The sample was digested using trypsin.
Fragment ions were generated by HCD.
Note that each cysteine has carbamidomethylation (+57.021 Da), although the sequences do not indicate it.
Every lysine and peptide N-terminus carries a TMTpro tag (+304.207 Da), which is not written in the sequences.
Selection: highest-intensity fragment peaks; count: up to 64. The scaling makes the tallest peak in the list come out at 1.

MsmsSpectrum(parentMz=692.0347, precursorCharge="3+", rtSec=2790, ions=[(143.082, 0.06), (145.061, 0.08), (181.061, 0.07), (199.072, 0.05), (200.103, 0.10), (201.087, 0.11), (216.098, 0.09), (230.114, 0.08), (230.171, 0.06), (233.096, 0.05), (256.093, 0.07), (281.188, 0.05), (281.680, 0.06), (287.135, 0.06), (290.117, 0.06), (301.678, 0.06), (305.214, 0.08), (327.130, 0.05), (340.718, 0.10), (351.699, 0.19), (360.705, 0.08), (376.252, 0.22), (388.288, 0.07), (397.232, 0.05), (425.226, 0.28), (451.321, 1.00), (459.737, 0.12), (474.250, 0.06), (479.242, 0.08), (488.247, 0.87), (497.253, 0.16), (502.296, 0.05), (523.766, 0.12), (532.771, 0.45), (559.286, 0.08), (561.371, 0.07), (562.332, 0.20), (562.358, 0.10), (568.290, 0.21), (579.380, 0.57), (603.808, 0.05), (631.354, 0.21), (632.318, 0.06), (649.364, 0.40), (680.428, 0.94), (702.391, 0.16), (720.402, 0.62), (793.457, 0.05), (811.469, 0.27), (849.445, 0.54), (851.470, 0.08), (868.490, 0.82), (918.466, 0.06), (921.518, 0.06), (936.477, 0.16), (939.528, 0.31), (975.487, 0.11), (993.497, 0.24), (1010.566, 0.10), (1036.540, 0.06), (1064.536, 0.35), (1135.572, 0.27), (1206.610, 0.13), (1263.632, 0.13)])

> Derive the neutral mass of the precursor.
Applying (m/z − 1.00728) × 3 yields 2073.082 Da.

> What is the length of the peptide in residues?
15 amino acid residues.

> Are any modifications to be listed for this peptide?
The answer is no.

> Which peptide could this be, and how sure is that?
AWSAESGAAAGMTQK - high, 99%

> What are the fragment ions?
{"451.32": "y1", "680.43": "y3", "868.49": "y5", "720.40": "b4", "579.38": "y2", "849.45": "b5", "649.36": "b3", "1064.54": "b8", "939.53": "y6", "1135.57": "b9", "811.47": "y4", "993.50": "b7", "376.25": "b1", "631.35": "b3-H2O", "562.33": "b2", "702.39": "b4-H2O", "936.48": "b6", "1263.63": "b11", "1206.61": "b10", "201.09": "AE internal", "975.49": "b7-H2O", "1010.57": "y7", "200.10": "GAA internal", "562.36": "y2-NH3", "340.72": "y3^2+", "216.10": "SGA internal", "230.11": "TQ internal", "305.21": "cleaved tag", "145.06": "SG internal", "851.47": "y5-NH3", "561.37": "y2-H2O", "918.47": "b6-H2O", "143.08": "AA internal", "290.12": "GMT internal", "287.14": "SGAA internal", "1036.54": "a8", "921.52": "y6-H2O", "281.68": "y2-NH3^2+", "397.23": "y4-H2O^2+", "233.10": "MT internal", "793.46": "y4-H2O"}

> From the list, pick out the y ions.
y1, y2, y3, y4, y5, y6 and y7.

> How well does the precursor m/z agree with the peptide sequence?
The m/z should be 692.0343 in theory, so the error is +0.6 ppm.